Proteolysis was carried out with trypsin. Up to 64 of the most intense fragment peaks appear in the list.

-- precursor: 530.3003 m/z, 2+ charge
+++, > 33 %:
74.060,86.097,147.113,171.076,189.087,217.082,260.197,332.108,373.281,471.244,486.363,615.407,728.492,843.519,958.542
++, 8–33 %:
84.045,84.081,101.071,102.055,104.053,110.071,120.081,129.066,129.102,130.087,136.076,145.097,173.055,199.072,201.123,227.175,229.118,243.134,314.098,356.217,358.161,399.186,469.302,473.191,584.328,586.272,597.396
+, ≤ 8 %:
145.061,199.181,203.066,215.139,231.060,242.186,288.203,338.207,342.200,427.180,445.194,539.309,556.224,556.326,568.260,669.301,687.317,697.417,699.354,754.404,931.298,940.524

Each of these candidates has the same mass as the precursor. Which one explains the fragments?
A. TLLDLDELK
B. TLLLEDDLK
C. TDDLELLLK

Selected: C, TDDLELLLK.

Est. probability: 99%
Peak annotations: 843.519 -> y7, 74.060 -> a1, 217.082 -> b2, 189.087 -> a2, 332.108 -> b3, 615.407 -> y5, 86.097 -> imm(L/I), 728.492 -> y6, 958.542 -> y8, 471.244 -> DLEL internal, 147.113 -> y1, 260.197 -> y2, 486.363 -> y4, 373.281 -> y3, 201.123 -> DL-CO internal, 358.161 -> DLE internal, 356.217 -> LEL internal, 129.102 -> y1-H2O, 84.045 -> imm(E-H2O), 243.134 -> LE internal, 229.118 -> DL internal, 314.098 -> b3-H2O, 130.087 -> y1-NH3, 84.081 -> imm(K-NH3), 227.175 -> LL internal, 597.396 -> y5-H2O, 102.055 -> imm(E), 199.072 -> b2-H2O, 473.191 -> DDLE internal, 469.302 -> LELL internal, 556.224 -> b5-H2O, 445.194 -> b4, 199.181 -> LL-CO internal, 215.139 -> LE-CO internal, 338.207 -> LEL-H2O internal, 687.317 -> b6, 231.060 -> DD internal, 203.066 -> DD-CO internal, 427.180 -> b4-H2O, 669.301 -> b6-H2O, 242.186 -> y2-H2O